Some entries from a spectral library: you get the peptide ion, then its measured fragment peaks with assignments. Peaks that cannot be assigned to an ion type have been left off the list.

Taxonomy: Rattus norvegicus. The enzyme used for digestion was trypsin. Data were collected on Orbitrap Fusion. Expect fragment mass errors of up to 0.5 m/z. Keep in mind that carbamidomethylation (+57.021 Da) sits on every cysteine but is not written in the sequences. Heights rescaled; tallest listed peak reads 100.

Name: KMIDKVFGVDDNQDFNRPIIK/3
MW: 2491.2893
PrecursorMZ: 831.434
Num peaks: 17
129.16 100 y1-H2O
147.16 41 y1
242.22 14 y2-H2O or b2-H2O
260.17 21 y2 or b2
355.19 11 b3-H2O or y3-H2O
358.16 24 b6++
373.24 15 b3 or y3
470.37 25 y4
488.25 19 b4
697.45 21 b6-H2O
715.40 16 b6
887.63 28 y7
889.59 17 y15++
1002.68 33 y8
1003.74 21 y8 isotope
1060.82 12 y18++ or b18++
1130.68 10 y9
Chance of being right: 0.99

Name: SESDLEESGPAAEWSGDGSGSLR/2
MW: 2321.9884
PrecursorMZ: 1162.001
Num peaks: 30
175.11 14 y1
189.17 15 a2
199.12 16 b2-H2O
217.13 30 b2
288.26 7 y2
304.05 7 b3
358.32 9 y3-NH3
401.10 19 b4-H2O
419.18 22 b4
504.22 14 a5
514.21 13 b5-H2O
519.38 6 y5
532.14 8 b5
576.33 100 y6
577.44 12 y6 isotope
643.20 8 b6-H2O
748.33 20 y8
749.21 12 y8 isotope
835.46 30 y9
836.46 9 y9 isotope
1021.55 49 y10
1022.53 26 y10 isotope
1133.45 6 y11-NH3
1150.62 34 y11
1151.50 18 y11 isotope
1221.62 23 y12
1222.61 11 y12 isotope
1389.65 14 y14
1390.55 15 y14 isotope
1446.74 12 y15
Chance of being right: 0.99